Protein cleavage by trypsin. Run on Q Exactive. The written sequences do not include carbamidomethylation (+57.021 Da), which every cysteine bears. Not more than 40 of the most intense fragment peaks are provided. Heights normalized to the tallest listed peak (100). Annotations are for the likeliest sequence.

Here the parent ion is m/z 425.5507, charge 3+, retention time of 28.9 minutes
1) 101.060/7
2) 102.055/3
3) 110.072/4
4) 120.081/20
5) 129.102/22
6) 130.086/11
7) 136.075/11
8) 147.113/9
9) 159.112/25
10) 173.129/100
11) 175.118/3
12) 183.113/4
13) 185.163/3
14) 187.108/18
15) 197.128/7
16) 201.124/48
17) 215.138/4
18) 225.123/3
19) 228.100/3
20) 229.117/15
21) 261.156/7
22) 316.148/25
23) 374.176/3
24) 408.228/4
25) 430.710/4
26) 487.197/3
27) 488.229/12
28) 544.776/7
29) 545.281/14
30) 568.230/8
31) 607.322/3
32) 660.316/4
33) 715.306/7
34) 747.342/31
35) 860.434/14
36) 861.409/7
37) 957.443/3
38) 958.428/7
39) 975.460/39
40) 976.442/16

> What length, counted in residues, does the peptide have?
The peptide has 11 residues.

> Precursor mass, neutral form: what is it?
Applying (m/z − 1.00728) × 3 yields 1273.630 Da.

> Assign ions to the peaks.
173.129 internal-SI-CO, 201.124 internal-SI, 975.460 y8, 747.342 y6, 159.112 a2, 316.148 internal-SID, 129.102 y1-H2O, 120.081 F immonium, 187.108 b2, 229.117 internal-ID, 860.434 y7, 545.281 y4, 488.229 y8(2+), 130.086 y1-NH3, 147.113 y1, 261.156 y2, 958.428 y8-NH3, 544.776 y9(2+), 430.710 y7(2+), 183.113 internal-SI-H2O, 408.228 y3, 660.316 y5, 110.072 H immonium, 957.443 y8-H2O, 374.176 y6(2+), 487.197 internal-SDHF

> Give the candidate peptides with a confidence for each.
VSIDISDHFNK
Certainty: very high
Other contenders: none

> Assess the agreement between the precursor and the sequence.
The theoretical value, m/z 425.5507, yields a relative error of 0.0 ppm.

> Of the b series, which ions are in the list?
b2.

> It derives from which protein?
2-oxoglutarate dehydrogenase E1 component (odhA, P23129), residues 832 to 842.

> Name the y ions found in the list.
y1, y2, y3, y4, y5, y6, y7, y8 and y9.